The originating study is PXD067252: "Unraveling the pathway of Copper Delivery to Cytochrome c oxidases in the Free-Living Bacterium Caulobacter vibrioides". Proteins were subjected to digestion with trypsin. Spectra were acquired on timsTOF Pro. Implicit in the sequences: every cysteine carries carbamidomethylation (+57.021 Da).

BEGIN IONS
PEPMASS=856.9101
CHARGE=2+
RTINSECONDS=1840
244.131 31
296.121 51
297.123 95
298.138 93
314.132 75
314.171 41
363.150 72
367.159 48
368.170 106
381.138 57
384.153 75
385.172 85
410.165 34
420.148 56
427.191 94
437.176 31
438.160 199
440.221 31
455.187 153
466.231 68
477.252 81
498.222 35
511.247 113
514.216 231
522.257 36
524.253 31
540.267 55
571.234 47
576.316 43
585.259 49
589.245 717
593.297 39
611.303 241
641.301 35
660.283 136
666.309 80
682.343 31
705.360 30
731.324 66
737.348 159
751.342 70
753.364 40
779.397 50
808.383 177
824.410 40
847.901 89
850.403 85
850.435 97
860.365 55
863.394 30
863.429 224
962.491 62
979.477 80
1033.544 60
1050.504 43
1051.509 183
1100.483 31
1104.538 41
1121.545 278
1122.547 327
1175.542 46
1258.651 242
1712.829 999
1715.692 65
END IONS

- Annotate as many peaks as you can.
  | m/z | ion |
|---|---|
| 384.153 | b4 |
| 427.191 | a5 |
| 437.176 | b5-18 |
| 438.160 | b5-17 |
| 455.187 | b5 |
| 477.252 | y4 |
| 576.316 | y5 |
| 705.360 | y6 |
| 751.342 | b8 |
| 847.901 | precursor-18^2+ |
| 850.403 | b9 |
| 863.429 | y8 |
| 962.491 | y9 |
| 1033.544 | y10 |
| 1258.651 | y12 |
| 1712.829 | precursor |

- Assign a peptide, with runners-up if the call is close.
    GPNDAPQAVGTEVAQMK | 90%
Further peaks fit a co-eluting peptide: ELAPEAPAAEAAPESAEG (2+), giving b3 314.171, y4 363.150, b5 540.267, y6 589.245, b6 611.303, y7 660.283, y8 731.324, b8 779.397, b9 850.435, y9 860.365, b10 979.477, b11 1050.504, b12 1121.545